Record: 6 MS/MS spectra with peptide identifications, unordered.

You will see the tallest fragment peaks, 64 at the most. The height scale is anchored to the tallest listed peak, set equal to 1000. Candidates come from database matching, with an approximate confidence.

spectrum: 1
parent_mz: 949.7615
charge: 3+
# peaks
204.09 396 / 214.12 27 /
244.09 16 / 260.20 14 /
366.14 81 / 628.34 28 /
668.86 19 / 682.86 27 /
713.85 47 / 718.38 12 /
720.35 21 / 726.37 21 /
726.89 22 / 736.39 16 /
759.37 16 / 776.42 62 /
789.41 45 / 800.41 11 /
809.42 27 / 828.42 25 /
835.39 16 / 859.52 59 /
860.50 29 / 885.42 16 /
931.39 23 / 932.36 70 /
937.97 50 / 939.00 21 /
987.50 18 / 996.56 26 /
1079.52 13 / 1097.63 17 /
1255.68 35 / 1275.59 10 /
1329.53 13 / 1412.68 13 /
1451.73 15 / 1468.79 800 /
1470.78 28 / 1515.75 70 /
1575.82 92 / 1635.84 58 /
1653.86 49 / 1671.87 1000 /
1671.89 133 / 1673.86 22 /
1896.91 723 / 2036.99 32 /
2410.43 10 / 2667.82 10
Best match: N[Glycan:HexNAc2Hex6]VSATHPQFAGVIK
Match probability: 0.90
Alternatives: none
Mods: an N-glycan of composition HexNAc2Hex6 on N1
Monoisotopic mass: 2846.2591 Da
Bonds covered: 6 of 13
Assigned peaks: {"Y1": 1671.87, "Y0": 1468.79, "ox HexNAc": 204.09, "ox HexHexNAc": 366.14, "y8": 859.52, "Y2^2": 937.97, "y12": 1255.68, "Y3": 2036.99, "y12^2": 628.34, "b2": 214.12, "y9": 996.56, "y13-H2O^2": 668.86, "y10": 1097.63, "b8": 835.39, "y2": 260.20}

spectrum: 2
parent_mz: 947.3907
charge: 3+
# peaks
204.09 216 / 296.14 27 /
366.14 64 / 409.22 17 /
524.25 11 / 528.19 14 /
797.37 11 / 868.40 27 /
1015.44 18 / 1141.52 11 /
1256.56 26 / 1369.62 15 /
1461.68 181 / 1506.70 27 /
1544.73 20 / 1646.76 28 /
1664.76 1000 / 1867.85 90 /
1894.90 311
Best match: GTHIDC[Carbamidomethyl]AITN[Glycan:HexNAc2Hex6]MTK
Match probability: 0.90
Alternatives: none
Mods: carbamidomethylation on C6 and an N-glycan of composition HexNAc2Hex6 on N10
Monoisotopic mass: 2839.1509 Da
Bonds covered: 4 of 12
Assigned peaks: {"Y1": 1664.76, "ox HexNAc": 204.09, "Y0": 1461.68, "Y2": 1867.85, "ox HexHexNAc": 366.14, "b8": 868.40, "b3": 296.14, "Y3^2": 1015.44, "b4": 409.22, "ox Hex2HexNAc": 528.19, "b5": 524.25}

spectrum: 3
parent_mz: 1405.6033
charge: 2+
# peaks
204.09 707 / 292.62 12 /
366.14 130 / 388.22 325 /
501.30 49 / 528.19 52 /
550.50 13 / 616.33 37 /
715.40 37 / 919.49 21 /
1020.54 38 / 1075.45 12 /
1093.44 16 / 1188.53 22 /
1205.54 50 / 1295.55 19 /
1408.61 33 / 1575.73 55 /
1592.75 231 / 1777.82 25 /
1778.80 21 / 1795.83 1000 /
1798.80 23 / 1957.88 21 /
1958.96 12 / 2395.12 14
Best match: NSAAN[Glycan:HexNAc2Hex5]DTGFVDIPSGK isolated at M+1
Match probability: 0.90
Alternatives: none
Mods: an N-glycan of composition HexNAc2Hex5 on N5
Monoisotopic mass: 2808.1707 Da
Bonds covered: 6 of 15
Assigned peaks: {"Y1": 1795.83, "ox HexNAc": 204.09, "y4": 388.22, "Y0": 1592.75, "ox HexHexNAc": 366.14, "ox Hex2HexNAc": 528.19, "b12": 1205.54, "y5": 501.30, "y10": 1020.54, "y6": 616.33, "y7": 715.40, "b12-NH3": 1188.53, "y9": 919.49, "b11-NH3": 1075.45}

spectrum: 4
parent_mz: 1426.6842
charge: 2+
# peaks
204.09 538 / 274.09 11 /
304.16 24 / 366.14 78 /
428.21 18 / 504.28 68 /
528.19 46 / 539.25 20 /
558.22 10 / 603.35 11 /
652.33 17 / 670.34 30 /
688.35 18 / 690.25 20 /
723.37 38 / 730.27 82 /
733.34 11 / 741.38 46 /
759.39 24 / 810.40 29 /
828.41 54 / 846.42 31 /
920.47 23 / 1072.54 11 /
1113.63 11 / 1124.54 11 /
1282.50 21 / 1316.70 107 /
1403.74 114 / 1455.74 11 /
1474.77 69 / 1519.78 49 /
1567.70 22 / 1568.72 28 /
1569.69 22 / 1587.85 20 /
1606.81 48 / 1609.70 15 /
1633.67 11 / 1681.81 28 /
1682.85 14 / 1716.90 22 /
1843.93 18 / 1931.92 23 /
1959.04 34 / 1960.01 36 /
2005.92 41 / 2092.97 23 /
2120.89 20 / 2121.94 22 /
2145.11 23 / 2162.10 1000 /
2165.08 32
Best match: GTTSVELASPLSVN[Glycan:HexNAc2Hex3]VTVER isolated at M+1
Match probability: 0.90
Alternatives: none
Mods: an N-glycan of composition HexNAc2Hex3 on N14
Monoisotopic mass: 2850.3493 Da
Bonds covered: 6 of 18
Assigned peaks: {"Y1": 2162.10, "ox HexNAc": 204.09, "ox HexHexNAc": 366.14, "y4": 504.28, "b9-H2O": 828.41, "ox Hex2HexNAc": 528.19, "b8-H2O": 741.38, "Y0": 1959.04, "b9": 846.42, "b7-H2O": 670.34, "y2": 304.16, "b8": 759.39, "b5-H2O": 428.21, "b7": 688.35, "b15": 1455.74, "y5": 603.35, "y10": 1113.63}

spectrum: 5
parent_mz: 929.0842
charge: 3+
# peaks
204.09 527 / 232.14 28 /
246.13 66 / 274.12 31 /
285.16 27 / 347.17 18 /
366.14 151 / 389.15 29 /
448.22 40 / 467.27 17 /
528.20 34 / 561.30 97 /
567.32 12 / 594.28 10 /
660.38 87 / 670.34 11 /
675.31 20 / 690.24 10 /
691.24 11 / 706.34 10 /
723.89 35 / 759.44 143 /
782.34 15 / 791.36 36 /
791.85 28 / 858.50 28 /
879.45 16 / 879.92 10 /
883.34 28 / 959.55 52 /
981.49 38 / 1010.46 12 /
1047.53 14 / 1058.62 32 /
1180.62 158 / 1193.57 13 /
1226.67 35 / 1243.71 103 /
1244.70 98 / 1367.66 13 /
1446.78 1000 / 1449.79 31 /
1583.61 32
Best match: AN[Glycan:HexNAc2Hex7]VTVVVITDGR isolated at M+1
Match probability: 0.90
Alternatives: none
Mods: an N-glycan of composition HexNAc2Hex7 on N2
Monoisotopic mass: 2783.2217 Da
Bonds covered: 9 of 11
Assigned peaks: {"Y1": 1446.78, "ox HexNAc": 204.09, "ox HexHexNAc": 366.14, "y7": 759.44, "Y0": 1243.71, "y5": 561.30, "y6": 660.38, "y9": 959.55, "y4": 448.22, "Y1^2": 723.89, "ox Hex2HexNAc": 528.20, "y10": 1058.62, "y2": 232.14, "y8": 858.50, "b3": 285.16, "y3": 347.17, "b5-H2O": 467.27, "b6-NH3": 567.32}

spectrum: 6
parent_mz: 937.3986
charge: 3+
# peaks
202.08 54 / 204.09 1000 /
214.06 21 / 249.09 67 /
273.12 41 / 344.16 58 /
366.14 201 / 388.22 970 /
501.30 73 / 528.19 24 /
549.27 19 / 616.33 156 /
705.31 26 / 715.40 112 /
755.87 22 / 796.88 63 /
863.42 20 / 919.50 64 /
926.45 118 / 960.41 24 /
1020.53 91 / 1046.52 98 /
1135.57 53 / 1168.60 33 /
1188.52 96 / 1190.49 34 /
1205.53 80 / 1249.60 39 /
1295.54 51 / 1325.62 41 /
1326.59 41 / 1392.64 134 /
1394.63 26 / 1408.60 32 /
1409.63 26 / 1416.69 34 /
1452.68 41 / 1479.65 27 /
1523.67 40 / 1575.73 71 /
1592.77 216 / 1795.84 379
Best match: NSAAN[Glycan:HexNAc2Hex5]DTGFVDIPSGK isolated at M+1
Match probability: 0.90
Alternatives: none
Mods: an N-glycan of composition HexNAc2Hex5 on N5
Monoisotopic mass: 2808.1707 Da
Bonds covered: 10 of 15
Assigned peaks: {"ox HexNAc": 204.09, "y4": 388.22, "Y1": 1795.84, "Y0": 1592.77, "ox HexHexNAc": 366.14, "y6": 616.33, "y7": 715.40, "b12-NH3": 1188.52, "y10": 1020.53, "b12": 1205.53, "y5": 501.30, "y9": 919.50, "Y0^2": 796.88, "b4": 344.16, "b2": 202.08, "y11": 1135.57, "b3": 273.12, "y12": 1249.60, "ox Hex2HexNAc": 528.19, "b10-NH3": 960.41}

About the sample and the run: Species of origin: Danio rerio. Homogenized mandible tissue protein (200 µg) digested by FASP with LysC and trypsin, C18 desalted; nanoUPLC 180 min reversed-phase gradient on Q Exactive HF, positive ESI, Top15 data-dependent HCD. Protein cleavage by trypsin. The peptides were measured on Q Exactive HF. Fragment peaks have been charge-reduced to 1+ wherever their charge could be determined.